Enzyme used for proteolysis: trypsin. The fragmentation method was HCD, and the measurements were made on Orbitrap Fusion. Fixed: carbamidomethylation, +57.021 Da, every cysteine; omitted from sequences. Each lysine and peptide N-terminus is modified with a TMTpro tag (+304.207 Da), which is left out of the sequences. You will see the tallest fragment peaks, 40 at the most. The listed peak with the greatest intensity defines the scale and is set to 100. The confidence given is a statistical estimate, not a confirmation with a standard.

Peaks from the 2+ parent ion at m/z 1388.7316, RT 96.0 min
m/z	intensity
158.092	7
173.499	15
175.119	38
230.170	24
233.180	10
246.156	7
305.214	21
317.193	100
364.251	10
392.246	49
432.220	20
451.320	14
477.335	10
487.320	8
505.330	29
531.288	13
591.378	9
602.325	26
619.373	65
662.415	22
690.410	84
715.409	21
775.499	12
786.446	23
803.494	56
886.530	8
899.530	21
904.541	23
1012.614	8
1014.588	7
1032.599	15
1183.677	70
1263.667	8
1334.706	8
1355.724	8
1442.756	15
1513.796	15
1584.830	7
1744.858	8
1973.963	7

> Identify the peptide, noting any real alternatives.
SLNALTQCAASGDGNILALAVDAAR
Confidence: 99%

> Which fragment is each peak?
y1-NH3 (158.092) | y1 (175.119) | y2 (246.156) | cleaved tag (305.214) | y3 (317.193) | a1 (364.251) | b1 (392.246) | y4 (432.220) | a2 (477.335) | b2-H2O (487.320) | b2 (505.330) | y5 (531.288) | a3 (591.378) | y6 (602.325) | b3 (619.373) | a4 (662.415) | b4 (690.410) | y7 (715.409) | a5 (775.499) | y8 (786.446) | b5 (803.494) | b6-H2O (886.530) | y9 (899.530) | b6 (904.541) | y10 (1012.614) | b7-H2O (1014.588) | b7 (1032.599) | y12 (1183.677) | b9 (1263.667) | b10 (1334.706) | y14 (1355.724) | y15 (1442.756) | y16 (1513.796) | y17 (1584.830) | y18 (1744.858) | y20 (1973.963)